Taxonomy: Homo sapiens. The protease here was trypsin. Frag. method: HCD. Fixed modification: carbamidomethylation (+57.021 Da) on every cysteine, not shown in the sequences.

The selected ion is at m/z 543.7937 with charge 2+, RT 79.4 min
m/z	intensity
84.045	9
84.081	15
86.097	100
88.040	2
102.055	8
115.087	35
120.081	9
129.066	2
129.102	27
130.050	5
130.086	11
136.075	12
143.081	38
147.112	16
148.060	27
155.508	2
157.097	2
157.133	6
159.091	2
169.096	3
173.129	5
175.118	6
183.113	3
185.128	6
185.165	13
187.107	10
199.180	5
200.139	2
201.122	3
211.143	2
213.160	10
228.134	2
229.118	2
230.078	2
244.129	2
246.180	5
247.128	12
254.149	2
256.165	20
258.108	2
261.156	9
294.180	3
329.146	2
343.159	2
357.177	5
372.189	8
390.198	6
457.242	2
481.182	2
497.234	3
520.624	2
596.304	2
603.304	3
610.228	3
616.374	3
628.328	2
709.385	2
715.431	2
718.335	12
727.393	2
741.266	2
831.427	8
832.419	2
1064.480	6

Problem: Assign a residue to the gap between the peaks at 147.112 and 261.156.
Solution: The gap amounts to 114.044; the matching residue is asparagine (N) at residue mass 114.043.

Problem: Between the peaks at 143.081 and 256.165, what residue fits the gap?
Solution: The step is 113.084; leucine or isoleucine (L/I) has residue mass 113.084 and matches it.

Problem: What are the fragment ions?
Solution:
  147.112 y(1) +K
  261.156 y(2) +N
  390.198 y(3) +E
  603.304 y(5) +NV
  718.335 y(6) +D
  831.427 y(7) +L
  143.081 b(1) +[+43.0058]-V
  256.165 b(2) +L
  129.102 y(1)-H2O
  130.086 y(1)-NH3
  244.129 y(2)-NH3
  372.189 y(3)-H2O
  115.087 a(1)
  201.122 internal-LD-CO
  229.118 internal-LD
  230.078 internal-DN
  329.146 internal-DNV
  343.159 internal-LDN
  84.045 imm(E-H2O)
  84.081 imm(K-NH3)
  86.097 imm(L/I)
  88.040 imm(D)
  102.055 imm(E)

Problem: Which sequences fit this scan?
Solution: [+43.0058]-VLLDNVENK
Probability: 99%

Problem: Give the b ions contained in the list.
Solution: b1 and b2.

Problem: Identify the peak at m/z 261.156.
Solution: m/z 261.156 is assigned as y(2), that is, the last 2 residues (NK), charge 1+.

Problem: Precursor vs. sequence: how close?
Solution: From the calculated m/z, 543.7931, an error of +1.1 ppm follows.